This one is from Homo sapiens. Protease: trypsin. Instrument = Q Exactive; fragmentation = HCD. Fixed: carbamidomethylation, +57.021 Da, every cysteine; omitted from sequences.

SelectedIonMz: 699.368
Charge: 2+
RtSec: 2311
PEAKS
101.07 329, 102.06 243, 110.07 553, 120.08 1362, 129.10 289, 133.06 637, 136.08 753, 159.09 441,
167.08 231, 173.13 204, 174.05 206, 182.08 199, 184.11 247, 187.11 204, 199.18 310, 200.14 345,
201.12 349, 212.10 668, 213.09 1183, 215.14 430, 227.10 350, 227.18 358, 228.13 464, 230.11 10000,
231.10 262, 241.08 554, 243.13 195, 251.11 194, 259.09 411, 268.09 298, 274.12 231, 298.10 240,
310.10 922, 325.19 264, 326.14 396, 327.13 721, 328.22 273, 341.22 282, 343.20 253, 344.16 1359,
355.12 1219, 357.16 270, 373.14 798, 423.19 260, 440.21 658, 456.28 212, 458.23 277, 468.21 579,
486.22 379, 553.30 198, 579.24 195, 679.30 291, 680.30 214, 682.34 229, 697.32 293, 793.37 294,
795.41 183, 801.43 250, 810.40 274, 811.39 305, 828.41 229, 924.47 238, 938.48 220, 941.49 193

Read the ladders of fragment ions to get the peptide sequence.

The precursor ion at m/z 699.368 carries charge 2+, so its neutral mass is 1396.721 Da.

Starting from water plus a proton (19.018), the y series reads from the C-terminus:
y1 133.06: +114.04 = N
y2 230.11: +97.05 = P
y3 344.16: +114.05 = N
Mass difference, last y ion to MH+: 1053.57 = an open gap

b series | from N-terminus | start H+ (1.007):
b2 259.09: +258.08 = possibly E + E
b3 373.14: +114.05 = N
b4 486.22: +113.08 = L/I
b 828.41: +342.19 = a gap (could be R + W, in either order)
b 941.49: +113.08 = L/I

Given the precursor mass, the b ion at 941.49 and the y ion at 344.16 break bonds that are 113.09 apart: L/I

Sequence with mass gaps: [258.08 Da]NL[342.19 Da]LLNPN. Mass does not tell L from I, so L stands for either.

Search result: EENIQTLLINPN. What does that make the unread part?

258.08 Da is EE, whose residues add up to 258.085.
342.19 Da is QTL, whose residues add up to 342.190.
Whole peptide: calculated 1396.720 Da, measured 1396.721.

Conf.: near certain
Annotation: {"y2": 230.11, "y3": 344.16, "b3-H2O": 355.12, "y2-NH3": 213.09, "b3": 373.14, "y3-NH3": 327.13, "y2-H2O": 212.10, "y4-NH3": 440.21, "y1": 133.06, "b4-H2O": 468.21, "b2-H2O": 241.08, "int. NI": 228.13, "int. TL": 215.14, "b2": 259.09, "b4": 486.22, "int. LL": 227.18, "int. NI-CO": 200.14, "imm(Q)": 101.07, "int. LL-CO": 199.18, "b7-NH3": 811.39, "b6-H2O": 697.32, "int. LIN": 341.22, "a4": 458.23, "b7-H2O": 810.40, "int. TLL": 328.22, "int. INP": 325.19, "a2": 231.10, "int. IQT": 343.20, "a1": 102.06, "b8-NH3": 924.47, "b7": 828.41, "int. IQTL": 456.28, "y5-NH3": 553.30, "b8": 941.49}